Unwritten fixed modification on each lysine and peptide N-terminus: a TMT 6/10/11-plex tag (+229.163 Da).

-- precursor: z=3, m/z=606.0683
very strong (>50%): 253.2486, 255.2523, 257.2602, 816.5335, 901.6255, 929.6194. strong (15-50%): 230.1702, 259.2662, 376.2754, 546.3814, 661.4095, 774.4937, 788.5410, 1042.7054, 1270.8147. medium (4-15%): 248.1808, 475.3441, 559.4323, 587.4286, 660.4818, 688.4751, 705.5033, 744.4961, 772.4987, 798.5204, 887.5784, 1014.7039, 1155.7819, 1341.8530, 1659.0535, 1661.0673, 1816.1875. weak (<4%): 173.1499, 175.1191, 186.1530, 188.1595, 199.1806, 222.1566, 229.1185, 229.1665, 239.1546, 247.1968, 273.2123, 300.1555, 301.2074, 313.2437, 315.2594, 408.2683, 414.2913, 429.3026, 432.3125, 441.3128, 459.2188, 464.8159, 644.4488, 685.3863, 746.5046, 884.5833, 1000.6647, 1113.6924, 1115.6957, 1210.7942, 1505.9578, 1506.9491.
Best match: KTQLILDAVK (prob. 0.99)
PTMs: only the fixed ones
Formula: C75[13C]12H153N16[15N]3O21
Bonds covered: 9 of 9
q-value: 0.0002
Protein's organism: Pisum sativum
Observed mass: 1815.183 Da
Identified fragments:
229.1185,int LD
230.1702,tag ion
300.1555,int LDA
376.2754,y1+
475.3441,y2+
546.3814,y3+
559.4323,a1+
587.4286,b1+
660.4818,a2+
661.4095,y4+
688.4751,b2+
774.4937,y5+
788.5410,a3+
798.5204,b3-H2O+
816.5335,b3+
887.5784,y6+
901.6255,a4+
929.6194,b4+
1000.6647,y7+
1014.7039,a5+
1042.7054,b5+
1155.7819,b6+
1270.8147,b7+
1341.8530,b8+
1816.1875,p+

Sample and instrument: The sample was prepared from Lathyrus oleraceus subsp. oleraceus. Sample details: material: seed protein isolate. Digestion enzyme: trypsin. Note that the instrument was Q Exactive.